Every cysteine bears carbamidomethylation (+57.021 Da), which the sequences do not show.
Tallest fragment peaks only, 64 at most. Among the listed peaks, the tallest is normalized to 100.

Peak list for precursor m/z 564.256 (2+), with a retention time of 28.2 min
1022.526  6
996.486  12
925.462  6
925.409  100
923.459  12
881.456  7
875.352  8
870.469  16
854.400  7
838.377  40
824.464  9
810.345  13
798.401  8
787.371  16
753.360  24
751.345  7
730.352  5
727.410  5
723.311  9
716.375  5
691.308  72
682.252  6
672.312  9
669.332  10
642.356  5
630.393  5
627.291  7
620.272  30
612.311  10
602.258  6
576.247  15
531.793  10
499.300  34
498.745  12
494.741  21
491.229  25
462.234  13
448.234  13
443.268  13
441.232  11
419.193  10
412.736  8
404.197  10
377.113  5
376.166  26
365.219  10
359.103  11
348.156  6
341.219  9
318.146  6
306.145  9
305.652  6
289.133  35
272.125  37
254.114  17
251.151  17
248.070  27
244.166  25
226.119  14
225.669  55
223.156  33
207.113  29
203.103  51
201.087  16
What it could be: {"TTSFAESCKP": 0.99}
PTMs: only the fixed ones | Monoisotopic mass: 1126.4965 Da | Bond coverage: 7 of 9 | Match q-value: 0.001 | Observed mass: 1126.497 Da | Cleavage: one end was not made by the enzyme
Interpreted peaks:
925.409,y8
691.308,y6
203.103,b2
838.377,y7
272.125,b3-H2O
620.272,y5
376.166,internal SCK
491.229,y4
244.166,y2
359.103,internal ESC-H2O
404.197,y3
419.193,b4-H2O
306.145,internal SFA
602.258,y5-H2O
348.156,internal FAE
377.113,internal ESC

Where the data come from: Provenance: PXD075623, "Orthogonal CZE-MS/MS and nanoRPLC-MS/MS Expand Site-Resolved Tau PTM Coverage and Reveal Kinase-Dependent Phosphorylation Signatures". Source species: Homo sapiens. FASP digestion: DTT reduction, iodoacetamide alkylation, overnight trypsin; CZE-MS/MS or nanoRPLC (C18, 70 min gradient) coupled to Orbitrap Exploris 480, DDA; search with variable phosphorylation, ptmRS localization. Protease used: trypsin. Setup: Orbitrap Exploris 480, HCD.